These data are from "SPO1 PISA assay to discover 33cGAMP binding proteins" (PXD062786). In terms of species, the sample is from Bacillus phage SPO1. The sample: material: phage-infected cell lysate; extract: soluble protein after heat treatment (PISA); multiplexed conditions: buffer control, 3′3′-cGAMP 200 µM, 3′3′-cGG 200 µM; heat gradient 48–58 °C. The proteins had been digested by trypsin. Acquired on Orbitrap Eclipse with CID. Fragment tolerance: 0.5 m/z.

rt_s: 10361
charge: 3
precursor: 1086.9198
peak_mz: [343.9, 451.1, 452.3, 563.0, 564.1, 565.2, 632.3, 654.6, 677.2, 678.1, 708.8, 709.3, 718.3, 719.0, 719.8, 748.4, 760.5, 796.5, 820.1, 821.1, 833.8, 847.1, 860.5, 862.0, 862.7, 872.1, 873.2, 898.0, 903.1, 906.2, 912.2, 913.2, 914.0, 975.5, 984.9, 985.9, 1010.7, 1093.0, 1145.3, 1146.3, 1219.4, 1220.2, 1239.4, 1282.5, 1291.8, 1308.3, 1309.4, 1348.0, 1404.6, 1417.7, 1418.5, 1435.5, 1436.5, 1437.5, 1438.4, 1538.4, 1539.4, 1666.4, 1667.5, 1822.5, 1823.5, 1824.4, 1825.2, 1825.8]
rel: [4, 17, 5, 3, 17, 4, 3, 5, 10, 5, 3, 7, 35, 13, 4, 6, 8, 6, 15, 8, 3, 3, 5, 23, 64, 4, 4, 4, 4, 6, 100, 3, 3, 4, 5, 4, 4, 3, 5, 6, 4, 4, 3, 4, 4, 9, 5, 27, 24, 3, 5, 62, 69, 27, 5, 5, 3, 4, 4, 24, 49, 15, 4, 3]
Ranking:
1. [+304.2071]-LDVSTPEVYTEQGVPVM[+15.9949]ADGTAIIK[+304.2071] picked at isotope +1 [highly likely, 90%]
Formula: C132[13C]14H239N29[15N]4O47S
Matched intensity: 71%
Residues whose order the peaks leave open: L1-V3, P6-V8, T10-E11, P15-V16, M17-D19, G20-T21
Peaks accounted for:
m/z 451.1: y1
m/z 564.1: y2
m/z 677.2: y3
m/z 748.4: y4
m/z 906.2: y6
m/z 1239.4: y9
m/z 1435.5: y11
m/z 718.3: y11 2+
m/z 796.5: y13 2+
m/z 975.5: y16 2+
m/z 1219.4: y20 2+
m/z 632.3: b3
m/z 719.0: b4
m/z 820.1: b5
m/z 1145.3: b8
m/z 1308.3: b9
m/z 1538.4: b11
m/z 1666.4: b12
m/z 833.8: b12 2+
m/z 862.7: b13 2+
m/z 1822.5: b14
m/z 912.2: b14 2+
m/z 1348.0: b23 2+
m/z 1404.6: b24 2+
m/z 1418.5: y11-NH3
m/z 565.2: y2 13C
m/z 678.1: y3 13C
m/z 821.1: b5 13C
m/z 1309.4: b9 13C
m/z 1436.5: y11 13C
m/z 1539.4: b11 13C
m/z 1667.5: b12 13C